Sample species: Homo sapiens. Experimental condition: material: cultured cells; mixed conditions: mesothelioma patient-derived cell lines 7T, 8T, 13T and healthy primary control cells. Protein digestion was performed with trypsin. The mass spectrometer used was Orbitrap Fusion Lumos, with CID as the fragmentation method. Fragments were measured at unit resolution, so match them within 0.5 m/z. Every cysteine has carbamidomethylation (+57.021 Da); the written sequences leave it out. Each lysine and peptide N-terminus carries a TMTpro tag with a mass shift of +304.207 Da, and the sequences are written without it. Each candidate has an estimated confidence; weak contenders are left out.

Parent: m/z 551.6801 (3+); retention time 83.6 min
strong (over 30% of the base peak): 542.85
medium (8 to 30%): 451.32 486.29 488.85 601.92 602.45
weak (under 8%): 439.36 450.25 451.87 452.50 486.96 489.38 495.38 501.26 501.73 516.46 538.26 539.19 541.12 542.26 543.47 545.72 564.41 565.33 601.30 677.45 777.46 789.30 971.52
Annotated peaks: [(451.32, "y1"), (439.36, "y5^2+"), (601.92, "b8^2+"), (488.85, "y6^2+ or b6^2+")]
Proposed peptide: VCIVAEIIK
Confidence: fair
Other possibilities: none